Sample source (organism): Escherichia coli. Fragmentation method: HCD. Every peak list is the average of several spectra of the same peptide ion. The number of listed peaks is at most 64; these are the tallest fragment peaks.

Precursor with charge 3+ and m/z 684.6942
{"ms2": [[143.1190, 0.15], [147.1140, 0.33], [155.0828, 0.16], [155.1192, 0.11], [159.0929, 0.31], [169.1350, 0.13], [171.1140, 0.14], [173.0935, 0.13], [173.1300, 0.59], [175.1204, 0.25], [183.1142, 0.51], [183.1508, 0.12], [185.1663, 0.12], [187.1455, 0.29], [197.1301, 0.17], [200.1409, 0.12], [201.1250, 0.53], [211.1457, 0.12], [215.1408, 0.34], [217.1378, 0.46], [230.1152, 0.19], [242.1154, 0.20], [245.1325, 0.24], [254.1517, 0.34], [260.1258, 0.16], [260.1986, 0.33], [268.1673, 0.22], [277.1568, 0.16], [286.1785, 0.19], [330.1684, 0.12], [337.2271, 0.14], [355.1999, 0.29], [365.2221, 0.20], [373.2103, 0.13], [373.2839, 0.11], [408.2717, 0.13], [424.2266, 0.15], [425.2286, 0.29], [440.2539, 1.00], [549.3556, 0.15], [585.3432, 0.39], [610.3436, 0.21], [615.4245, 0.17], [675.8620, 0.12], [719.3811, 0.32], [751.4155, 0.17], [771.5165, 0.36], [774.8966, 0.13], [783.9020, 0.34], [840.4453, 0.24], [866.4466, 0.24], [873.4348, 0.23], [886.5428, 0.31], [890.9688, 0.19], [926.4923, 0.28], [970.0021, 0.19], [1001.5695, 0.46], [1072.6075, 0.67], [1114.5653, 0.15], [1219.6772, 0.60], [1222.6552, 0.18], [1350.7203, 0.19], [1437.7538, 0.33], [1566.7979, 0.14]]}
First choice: LSATLESMFADDGVNKLLK [0.99]
Mods: none; Monoisotopic mass: 2051.0609 Da; Intensity explained: 63%; Order taken from the database: G13-V14, N15-K16
Annotation: y1 147.1140; int. AT-H2O 155.0828; int. AT 173.0935; a2 173.1300; b2-H2O 183.1142; y3²⁺ 187.1455; int. TL-H2O 197.1301; b2 201.1250; int. TL 215.1408; int. SAT-H2O 242.1154; b3-H2O 254.1517; int. SAT 260.1258; y2 260.1986; int. ATL-H2O 268.1673; int. ATL 286.1785; int. LES 330.1684; b4-H2O 355.1999; b4 373.2103; y3 373.2839; y11²⁺ 610.3436; y5 615.4245; y12²⁺ 675.8620; y13²⁺ 719.3811; y7 771.5165; y14-H2O²⁺ 774.8966; y14²⁺ 783.9020; y15²⁺ 840.4453; y8 886.5428; y16²⁺ 890.9688; y17²⁺ 926.4923; y18²⁺ 970.0021; y9 1001.5695; y10 1072.6075; y11 1219.6772; y12 1350.7203; y13 1437.7538; y14 1566.7979